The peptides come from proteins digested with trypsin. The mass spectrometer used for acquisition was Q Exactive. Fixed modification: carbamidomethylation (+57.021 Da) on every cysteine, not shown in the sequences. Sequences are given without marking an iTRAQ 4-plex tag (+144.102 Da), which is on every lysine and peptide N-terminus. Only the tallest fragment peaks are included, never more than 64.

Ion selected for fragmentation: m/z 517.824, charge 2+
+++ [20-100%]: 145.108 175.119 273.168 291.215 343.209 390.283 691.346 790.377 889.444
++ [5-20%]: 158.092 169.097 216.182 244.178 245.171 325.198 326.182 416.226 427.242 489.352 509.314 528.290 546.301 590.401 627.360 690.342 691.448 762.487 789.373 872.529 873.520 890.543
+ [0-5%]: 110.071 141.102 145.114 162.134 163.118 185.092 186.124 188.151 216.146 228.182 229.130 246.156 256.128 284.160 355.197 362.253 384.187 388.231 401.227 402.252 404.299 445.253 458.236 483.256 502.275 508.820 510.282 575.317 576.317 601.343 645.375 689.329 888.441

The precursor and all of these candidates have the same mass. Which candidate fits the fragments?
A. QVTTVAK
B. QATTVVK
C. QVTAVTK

B
The b and y ion matches total 4 for A, 10 for B and 3 for C.

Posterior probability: 99%
What each peak is:
- y1, 291.22
- y2, 390.28
- y3, 489.35
- y4, 590.40
- y5, 691.45
- y6, 762.49
- b1, 273.17
- b3, 445.25
- b4, 546.30
- b5, 645.38
- b3-H2O, 427.24
- b4-H2O, 528.29
- b5-H2O, 627.36
- a1, 245.17
- precursor-H2O 2+, 508.82
- precursor-NH3 2+, 509.31
- whole tag, 145.11